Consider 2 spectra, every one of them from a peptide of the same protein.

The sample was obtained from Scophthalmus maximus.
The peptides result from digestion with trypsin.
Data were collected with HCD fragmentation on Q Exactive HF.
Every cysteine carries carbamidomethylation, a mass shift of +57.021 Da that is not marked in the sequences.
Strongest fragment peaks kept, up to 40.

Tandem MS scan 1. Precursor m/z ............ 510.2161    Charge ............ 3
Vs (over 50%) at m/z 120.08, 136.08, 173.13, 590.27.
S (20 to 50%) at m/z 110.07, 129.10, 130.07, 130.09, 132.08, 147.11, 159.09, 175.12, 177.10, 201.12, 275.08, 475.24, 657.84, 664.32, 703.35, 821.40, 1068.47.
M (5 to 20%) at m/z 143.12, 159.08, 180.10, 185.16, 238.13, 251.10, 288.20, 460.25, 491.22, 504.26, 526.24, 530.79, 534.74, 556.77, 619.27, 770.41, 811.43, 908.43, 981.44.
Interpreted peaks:
175.12  y1 +R
475.24  y3 +YH
238.13  y3^2
590.27  y4 +D
703.35  y5 +L
981.44  y7 +N(deam)Y
491.22  y7^2
1068.47  y8 +S
534.74  y8^2
275.08  b2 +NC
526.24  y8-NH3^2
619.27  y9-NH3^2
110.07  H immonium
136.08  Y immonium
159.09  W immonium
Leading candidate: NCWSN(deam)YLDYHR (confidence 0.98)

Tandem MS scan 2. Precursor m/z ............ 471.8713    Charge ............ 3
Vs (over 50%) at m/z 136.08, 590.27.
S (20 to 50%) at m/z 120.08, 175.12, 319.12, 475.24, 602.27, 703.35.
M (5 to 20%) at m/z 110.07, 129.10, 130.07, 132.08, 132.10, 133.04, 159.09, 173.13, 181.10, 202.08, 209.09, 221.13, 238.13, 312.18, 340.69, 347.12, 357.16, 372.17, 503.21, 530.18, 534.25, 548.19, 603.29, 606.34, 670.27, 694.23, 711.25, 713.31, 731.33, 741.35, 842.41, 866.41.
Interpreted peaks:
175.12  y1 +R
312.18  y2 +H
475.24  y3 +Y
238.13  y3^2
590.27  y4 +D
703.35  y5 +L
866.41  y6 +Y
534.25  y8^2 +SN
347.12  b2 +CW
548.19  b4 +SN
711.25  b5 +Y
530.18  b4-H2O
694.23  b5-NH3
133.04  a1
319.12  a2
202.08  internal-SN
110.07  H immonium
136.08  Y immonium
159.09  W immonium
Leading candidate: CWSNYLDYHR (confidence 0.99)

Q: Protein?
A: Cytochrome c oxidase subunit (LOC118287378, A0A2U9CP18).

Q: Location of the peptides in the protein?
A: NCWSNYLDYHR (29-39), CWSNYLDYHR (30-39).

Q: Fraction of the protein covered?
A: 11 of the 86 residues, or 13%.